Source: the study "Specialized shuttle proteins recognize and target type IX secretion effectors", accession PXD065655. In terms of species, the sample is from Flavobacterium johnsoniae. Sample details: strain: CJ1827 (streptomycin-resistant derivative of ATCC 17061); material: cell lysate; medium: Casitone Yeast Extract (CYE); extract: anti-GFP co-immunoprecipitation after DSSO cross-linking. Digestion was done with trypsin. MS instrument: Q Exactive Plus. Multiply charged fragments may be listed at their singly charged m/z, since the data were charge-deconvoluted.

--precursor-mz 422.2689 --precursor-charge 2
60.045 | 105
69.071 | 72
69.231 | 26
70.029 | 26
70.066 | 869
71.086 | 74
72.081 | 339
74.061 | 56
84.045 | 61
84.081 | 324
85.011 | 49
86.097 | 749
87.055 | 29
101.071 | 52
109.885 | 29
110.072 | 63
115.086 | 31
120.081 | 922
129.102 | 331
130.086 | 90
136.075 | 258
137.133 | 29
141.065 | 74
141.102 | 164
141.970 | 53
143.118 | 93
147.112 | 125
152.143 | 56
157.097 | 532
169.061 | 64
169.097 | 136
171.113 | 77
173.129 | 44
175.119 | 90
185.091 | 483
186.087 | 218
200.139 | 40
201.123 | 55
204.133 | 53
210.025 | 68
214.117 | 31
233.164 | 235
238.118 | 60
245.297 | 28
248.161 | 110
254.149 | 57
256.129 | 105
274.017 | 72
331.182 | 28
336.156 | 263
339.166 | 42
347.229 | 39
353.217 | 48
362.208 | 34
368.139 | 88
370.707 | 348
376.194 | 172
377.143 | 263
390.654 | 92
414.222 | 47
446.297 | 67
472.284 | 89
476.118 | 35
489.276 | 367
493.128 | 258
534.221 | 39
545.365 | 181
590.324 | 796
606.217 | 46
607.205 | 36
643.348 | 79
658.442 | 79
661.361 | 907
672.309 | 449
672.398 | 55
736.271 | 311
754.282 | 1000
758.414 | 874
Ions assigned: 147.112 is y1 +K | 248.161 is y2 +T | 347.229 is y3 +V | 446.297 is y4 +V | 545.365 is y5 +V | 186.087 is b2 +AN | 129.102 is y1-18 | 130.086 is y1-17 | 169.061 is b2-17 | 72.081 is imm(V) | 74.061 is imm(T) | 84.081 is imm(K-17) | 86.097 is imm(L/I) | 87.055 is imm(N)
Call: ANIVVVTK (fairly high)
PTMs: none | Bond coverage: 6 of 7 | Protein match: Tetraacyldisaccharide 4'-kinase (lpxK, A5FNE6) | Location: 182-189 | Taxon: Flavobacterium johnsoniae | Order taken from the database: A1-N2